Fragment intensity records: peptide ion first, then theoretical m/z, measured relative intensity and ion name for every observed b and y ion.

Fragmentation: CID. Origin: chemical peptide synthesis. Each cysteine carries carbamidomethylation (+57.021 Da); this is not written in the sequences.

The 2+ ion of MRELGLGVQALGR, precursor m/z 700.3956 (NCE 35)
232.140 10 y_2
288.149 45 b_2
322.198 5 y_6^2
345.224 7 y_3
379.205 2 b_7^2
407.251 2 y_8^2
416.262 26 y_4
417.191 28 b_3
428.739 8 b_8^2
492.303 12 y_10^2
492.768 12 b_9^2
528.287 23 b_10^2
530.276 25 b_4
544.320 46 y_5
584.829 8 b_11^2
587.297 43 b_5
613.340 6 b_12^2
634.875 20 y_12^2
643.389 31 y_6
757.403 20 b_7
813.494 25 y_8
856.471 38 b_8
870.516 100 y_9
983.600 76 y_10
984.530 60 b_9
1055.567 37 b_10
1112.642 98 y_11
1168.651 33 b_11
1225.672 44 b_12
1268.743 2 y_12

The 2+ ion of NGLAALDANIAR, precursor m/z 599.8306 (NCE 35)
172.072 1 b_2
175.119 4 y_1
246.156 12 y_2
285.156 39 b_3
330.177 4 y_6^2
356.193 15 b_4
359.240 8 y_3
422.238 2 y_8^2
427.230 13 b_5
457.756 2 y_9^2
473.283 13 y_4
514.298 11 y_10^2
540.314 15 b_6
542.809 17 y_11^2
544.320 16 y_5
655.341 11 b_7
659.347 42 y_6
726.378 7 b_8
772.431 47 y_7
840.421 7 b_9
843.468 44 y_8
914.505 100 y_9
953.505 14 b_10
1024.542 9 b_11
1027.589 2 y_10
1084.611 1 y_11

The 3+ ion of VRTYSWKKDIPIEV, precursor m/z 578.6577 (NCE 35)
247.129 3 y_2
256.177 2 b_2
304.164 1 b_5^2
357.224 1 b_3
360.213 2 y_3
397.203 3 b_6^2
407.239 1 y_7^2
457.266 7 y_4
461.251 12 b_7^2
520.288 52 b_4
525.298 3 b_8^2
564.327 3 y_9^2
570.350 7 y_5
582.812 1 b_9^2
607.320 4 b_5
639.354 18 b_10^2
685.377 1 y_6
687.880 8 b_11^2
739.898 1 y_12^2
744.422 100 b_12^2
793.399 9 b_6
808.943 68 b_13^2
813.472 2 y_7
817.949 3 y_13^2
921.494 2 b_7
941.567 5 y_8
1049.589 1 b_8
1164.616 1 b_9
1277.700 1 b_10

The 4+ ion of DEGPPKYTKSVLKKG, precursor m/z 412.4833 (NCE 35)
149.109 1 y_4^3
182.132 7 y_5^3
204.134 6 y_2
211.143 1 y_6^3
223.160 2 y_4^2
245.077 79 b_2
272.694 3 y_5^2
287.524 2 y_8^3
302.098 9 b_3
316.211 14 y_6^2
332.229 7 y_3
339.506 5 b_9^3
341.878 22 y_9^3
368.517 13 b_10^3
380.258 26 y_7^2
384.576 22 y_10^3
394.185 47 b_7^2
399.151 39 b_4
401.540 21 b_11^3
416.927 13 y_11^3
430.782 17 y_8^2
439.235 3 b_12^3
445.313 9 y_4
449.278 100 y_12^3
496.204 18 b_5
508.756 19 b_9^2
511.300 36 y_14^3
512.313 24 y_9^2
544.382 12 y_5
552.272 3 b_10^2
576.361 5 y_10^2
601.806 3 b_11^2
624.887 50 y_11^2
631.414 8 y_6
658.348 1 b_12^2
673.414 1 y_12^2
722.396 1 b_13^2
759.509 1 y_7
786.443 1 b_14^2
787.362 1 b_7
860.556 1 y_8
888.410 1 b_8
1016.505 1 b_9
1023.620 1 y_9

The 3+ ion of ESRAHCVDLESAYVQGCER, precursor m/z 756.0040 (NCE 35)
261.110 1 y_4^2
291.143 1 b_5^2
304.162 3 y_2
325.140 1 y_5^2
371.158 3 b_6^2
373.183 1 b_3
374.674 5 y_6^2
420.693 6 b_7^2
444.220 2 b_4
456.206 5 y_7^2
464.192 9 y_3
478.206 17 b_8^2
521.214 77 y_4
534.748 16 b_9^2
535.240 15 y_9^2
581.279 10 b_5
599.269 34 b_10^2
599.761 43 y_10^2
642.786 35 b_11^2
649.272 77 y_5
656.304 5 y_11^2
678.304 72 b_12^2
713.817 8 y_12^2
741.310 4 b_6
748.341 50 y_6
759.836 12 b_13^2
809.370 97 b_14^2
840.378 4 b_7
843.367 2 y_14^2
873.399 100 b_15^2
901.910 18 b_16^2
911.404 67 y_7
947.415 1 y_16^2
955.405 6 b_8
981.925 3 b_17^2
982.441 25 y_8
1025.465 1 y_17^2
1046.447 11 b_18^2
1068.489 4 b_9
1069.473 32 y_9
1197.532 5 b_10
1198.516 12 y_10
1284.564 2 b_11
1311.600 5 y_11
1355.601 2 b_12
1426.627 3 y_12
1518.664 1 b_13
1617.733 1 b_14

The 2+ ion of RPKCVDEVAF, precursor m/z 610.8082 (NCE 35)
237.123 10 y_2
254.161 33 b_2
321.181 1 b_5^2
336.192 2 y_3
378.695 9 b_6^2
382.256 7 b_3
443.216 8 b_7^2
465.234 4 y_4
484.231 16 y_8^2
492.750 42 b_8^2
528.269 100 b_9^2
542.287 3 b_4
580.261 2 y_5
641.355 8 b_5
679.330 1 y_6
756.382 14 b_6
839.360 1 y_7
885.425 10 b_7
967.455 13 y_8
984.493 22 b_8
1055.530 5 b_9
1064.508 1 y_9

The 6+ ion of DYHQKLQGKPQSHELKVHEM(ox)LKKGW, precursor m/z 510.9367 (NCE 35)
173.441 1 y_4^3
205.097 4 y_1
211.136 1 y_5^3
260.148 1 y_6^3
262.119 2 y_2
262.470 2 b_6^3
272.611 1 b_4^2
279.098 3 b_2
303.162 1 y_7^3
305.156 1 b_7^3
316.200 2 y_5^2
324.163 1 b_8^3
336.659 4 b_5^2
348.848 5 y_8^3
366.861 2 b_9^3
381.871 16 y_9^3
389.718 6 y_6^2
390.214 5 y_3
393.201 4 b_6^2
399.212 3 b_10^3
416.156 8 b_3
424.569 6 y_10^3
441.898 4 b_11^3
454.239 27 y_7^2
457.230 5 b_7^2
470.909 3 b_12^3
485.741 9 b_8^2
505.278 1 y_12^3
516.595 4 b_13^3
518.309 4 y_4
522.768 14 y_8^2
549.788 14 b_9^2
559.609 100 b_14^3
572.303 67 y_9^2
597.304 14 b_15^3
598.315 22 b_10^2
622.661 5 y_15^3
631.393 9 y_5
636.350 17 y_10^2
640.003 4 b_16^3
655.012 19 y_16^3
662.344 6 b_11^2
672.310 12 b_5
692.892 7 y_11^2
705.860 2 b_12^2
757.413 3 y_12^2
759.404 1 y_19^3
761.726 1 b_19^3
774.389 2 b_13^2
778.428 2 y_6
785.394 1 b_6
797.099 1 y_20^3
810.738 1 b_20^3
825.943 1 y_13^2
838.911 3 b_14^2
848.432 1 b_21^3
869.459 1 y_14^2
882.483 1 y_22^3
891.131 1 b_22^3
895.453 3 b_15^2
907.471 1 y_7
913.453 1 b_7
933.488 1 y_15^2
933.829 1 b_23^3
952.836 1 b_24^3
959.500 1 b_16^2
970.474 1 b_8
982.015 1 y_16^2
1044.530 1 y_8
1098.569 1 b_9
1142.085 1 b_19^2
1143.598 1 y_9
1215.603 1 b_20^2
1384.777 1 y_11

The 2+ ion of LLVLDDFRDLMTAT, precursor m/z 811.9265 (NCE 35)
227.175 1 b_2
292.150 8 y_3
326.244 19 b_3
404.205 1 y_7^2
423.191 27 y_4
439.328 11 b_4
535.253 4 y_9^2
536.275 4 y_5
544.293 6 b_9^2
554.355 15 b_5
600.835 20 b_10^2
649.308 17 y_11^2
651.302 54 y_6
666.355 38 b_11^2
669.382 20 b_6
698.842 30 y_12^2
716.879 98 b_12^2
752.397 99 b_13^2
755.385 15 y_13^2
807.403 1 y_7
954.471 23 y_8
972.551 43 b_8
1069.498 19 y_9
1087.578 12 b_9
1184.525 53 y_10
1200.662 100 b_10
1297.609 34 y_11
1331.703 76 b_11
1396.678 13 y_12
1432.750 11 b_12
1503.788 1 b_13

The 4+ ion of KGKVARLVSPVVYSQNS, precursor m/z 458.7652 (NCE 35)
138.434 1 b_4^3
162.113 1 b_5^3
186.124 1 b_2
207.147 1 b_4^2
214.147 1 b_6^3
220.093 2 y_2
251.841 1 b_7^3
314.219 1 b_3
346.226 35 b_10^3
348.151 1 y_3
377.258 1 b_7^2
379.249 64 b_11^3
412.271 100 b_12^3
426.793 1 b_8^2
435.183 6 y_4
466.626 14 b_13^3
470.309 3 b_9^2
484.324 1 b_5
495.636 13 b_14^3
518.835 9 b_10^2
568.369 90 b_11^2
568.653 90 y_16^3
576.337 79 b_16^3
598.247 25 y_5
617.903 43 b_12^2
640.425 1 b_6
697.315 14 y_6
699.435 8 b_13^2
710.383 1 y_13^2
742.951 1 b_14^2
753.509 1 b_7
796.384 1 y_7
806.980 2 b_15^2
823.965 1 y_15^2
939.610 1 b_9

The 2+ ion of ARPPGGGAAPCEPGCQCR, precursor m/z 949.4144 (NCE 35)
325.198 1 b_3
335.150 1 y_2
368.198 1 b_9^2
422.251 1 b_4
463.208 2 y_3
536.294 2 b_6
561.261 1 b_12^2
582.223 1 y_9^2
593.315 1 b_7
617.742 1 y_10^2
623.239 2 y_4
638.299 1 b_14^2
653.260 1 y_11^2
664.353 7 b_8
680.260 1 y_5
681.771 1 y_12^2
718.314 7 b_15^2
735.390 19 b_9
738.792 1 y_14^2
777.313 100 y_6
782.343 2 b_16^2
787.319 6 y_15^2
832.442 1 b_10
835.845 62 y_16^2
862.359 3 b_17^2
906.356 7 y_7
913.896 6 y_17^2
992.473 5 b_11
1066.386 2 y_8
1121.516 96 b_12
1163.439 30 y_9
1218.568 1 b_13
1234.476 8 y_10
1275.590 4 b_14
1305.513 3 y_11
1362.535 4 y_12
1419.556 4 y_13
1435.620 4 b_15
1476.578 7 y_14
1563.679 5 b_16
1573.630 3 y_15
1670.683 36 y_16
1723.710 4 b_17

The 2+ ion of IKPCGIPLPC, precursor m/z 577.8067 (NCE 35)
179.048 5 y_1
242.186 9 b_2
276.101 71 y_2
339.239 1 b_3
383.718 1 b_7^2
389.185 2 y_3
440.260 1 b_8^2
486.238 23 y_4
488.786 7 b_9^2
499.270 3 b_4
521.265 1 y_9^2
556.291 2 b_5
599.322 1 y_5
656.344 2 y_6
669.375 28 b_6
766.428 2 b_7
816.374 1 y_7
879.512 100 b_8
913.427 50 y_8
976.565 1 b_9
1041.522 1 y_9

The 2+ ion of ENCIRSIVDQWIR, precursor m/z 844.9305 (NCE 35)
244.093 1 b_2
288.203 1 y_2
404.123 2 b_3
437.216 1 b_7^2
465.264 1 y_7^2
474.282 3 y_3
508.780 1 y_8^2
517.208 1 b_4
544.264 4 b_9^2
602.341 99 y_4
608.293 1 b_10^2
643.372 5 y_10^2
673.309 7 b_5
701.333 6 b_11^2
717.368 10 y_5
723.388 5 y_11^2
757.875 2 b_12^2
760.341 6 b_6
780.409 47 y_12^2
816.436 13 y_6
873.425 3 b_7
929.520 4 y_7
972.493 7 b_8
1016.552 14 y_8
1087.520 100 b_9
1172.653 1 y_9
1215.579 5 b_10
1285.738 1 y_10
1401.658 3 b_11
1445.768 1 y_11
1514.742 7 b_12